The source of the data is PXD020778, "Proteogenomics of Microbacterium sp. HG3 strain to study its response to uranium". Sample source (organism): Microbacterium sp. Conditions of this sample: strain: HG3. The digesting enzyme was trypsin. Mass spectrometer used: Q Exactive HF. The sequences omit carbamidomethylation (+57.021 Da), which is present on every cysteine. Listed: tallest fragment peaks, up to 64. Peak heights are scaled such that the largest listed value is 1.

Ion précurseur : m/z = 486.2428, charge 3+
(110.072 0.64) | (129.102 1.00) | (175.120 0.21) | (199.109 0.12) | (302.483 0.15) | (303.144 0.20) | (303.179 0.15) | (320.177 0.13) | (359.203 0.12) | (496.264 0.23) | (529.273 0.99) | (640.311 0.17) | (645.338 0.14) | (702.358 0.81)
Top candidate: YRPLDGPEPEQR 99%
PTMs: none
Chemical formula: C63H97N19O21
Monoisotopic mass: 1455.7106 Da
Mass error: -2.8 ppm
Intensity explained: 55%
Bond coverage: 6 of 11
Marked peaks: 175.120 -> y1 | 303.144 -> b2-NH3 | 303.179 -> y2 | 320.177 -> b2 | 529.273 -> y4 | 640.311 -> y5-H2O | 645.338 -> b5 | 702.358 -> b6